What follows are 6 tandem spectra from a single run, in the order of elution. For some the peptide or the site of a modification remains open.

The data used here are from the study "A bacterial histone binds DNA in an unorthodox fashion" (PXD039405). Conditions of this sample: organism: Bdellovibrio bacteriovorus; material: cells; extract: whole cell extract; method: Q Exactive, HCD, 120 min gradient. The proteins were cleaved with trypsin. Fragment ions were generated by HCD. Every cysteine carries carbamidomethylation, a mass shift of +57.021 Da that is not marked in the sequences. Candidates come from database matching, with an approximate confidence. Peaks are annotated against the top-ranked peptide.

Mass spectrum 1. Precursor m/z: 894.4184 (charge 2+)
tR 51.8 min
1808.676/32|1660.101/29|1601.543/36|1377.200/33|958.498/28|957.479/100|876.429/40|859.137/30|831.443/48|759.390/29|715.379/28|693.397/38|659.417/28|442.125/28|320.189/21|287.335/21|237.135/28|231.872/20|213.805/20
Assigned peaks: -
Possible sequences: no reliable match

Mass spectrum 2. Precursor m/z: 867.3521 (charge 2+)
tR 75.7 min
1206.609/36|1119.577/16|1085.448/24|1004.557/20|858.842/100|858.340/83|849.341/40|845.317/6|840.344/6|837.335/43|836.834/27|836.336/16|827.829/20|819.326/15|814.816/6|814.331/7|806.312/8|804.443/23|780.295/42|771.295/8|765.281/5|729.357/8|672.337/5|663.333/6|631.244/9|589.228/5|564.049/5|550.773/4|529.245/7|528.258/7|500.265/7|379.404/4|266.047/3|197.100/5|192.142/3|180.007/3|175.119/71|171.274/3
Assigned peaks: -
Possible sequences: unknown

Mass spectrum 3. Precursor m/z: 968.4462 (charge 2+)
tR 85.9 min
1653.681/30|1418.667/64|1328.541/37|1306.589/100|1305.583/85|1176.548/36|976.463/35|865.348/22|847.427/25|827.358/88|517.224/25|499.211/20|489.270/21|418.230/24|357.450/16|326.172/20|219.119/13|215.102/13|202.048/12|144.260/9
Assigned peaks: -
Possible sequences: no reliable match

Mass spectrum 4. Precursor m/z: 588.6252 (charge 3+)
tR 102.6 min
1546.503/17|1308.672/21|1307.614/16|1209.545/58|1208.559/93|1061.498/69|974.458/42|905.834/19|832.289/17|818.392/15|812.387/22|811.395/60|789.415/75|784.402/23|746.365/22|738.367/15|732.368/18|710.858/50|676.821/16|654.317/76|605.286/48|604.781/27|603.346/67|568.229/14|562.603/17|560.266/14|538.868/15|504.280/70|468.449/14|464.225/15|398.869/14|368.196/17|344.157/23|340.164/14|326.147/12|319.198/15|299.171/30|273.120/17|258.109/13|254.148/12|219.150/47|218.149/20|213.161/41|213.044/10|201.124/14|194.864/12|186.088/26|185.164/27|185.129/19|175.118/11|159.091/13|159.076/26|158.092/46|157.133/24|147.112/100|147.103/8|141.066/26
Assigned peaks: -
Possible sequences: unknown

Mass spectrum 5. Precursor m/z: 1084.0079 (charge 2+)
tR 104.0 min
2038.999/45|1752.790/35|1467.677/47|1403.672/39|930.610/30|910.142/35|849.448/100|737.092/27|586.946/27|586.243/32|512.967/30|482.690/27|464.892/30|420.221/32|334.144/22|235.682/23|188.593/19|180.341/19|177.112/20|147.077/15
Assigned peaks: -
Possible sequences: unknown

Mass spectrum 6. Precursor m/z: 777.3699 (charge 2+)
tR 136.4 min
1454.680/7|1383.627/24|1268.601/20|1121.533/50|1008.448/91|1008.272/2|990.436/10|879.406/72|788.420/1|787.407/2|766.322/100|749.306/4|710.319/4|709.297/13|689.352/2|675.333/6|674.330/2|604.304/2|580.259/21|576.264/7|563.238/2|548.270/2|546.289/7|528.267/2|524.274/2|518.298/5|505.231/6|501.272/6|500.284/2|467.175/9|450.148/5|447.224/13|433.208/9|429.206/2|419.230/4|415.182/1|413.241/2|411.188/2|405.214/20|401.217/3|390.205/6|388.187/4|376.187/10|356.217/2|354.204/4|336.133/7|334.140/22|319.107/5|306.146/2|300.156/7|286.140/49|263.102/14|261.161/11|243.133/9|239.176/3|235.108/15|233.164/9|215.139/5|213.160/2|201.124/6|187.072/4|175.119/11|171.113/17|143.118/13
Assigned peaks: -
Possible sequences: no reliable match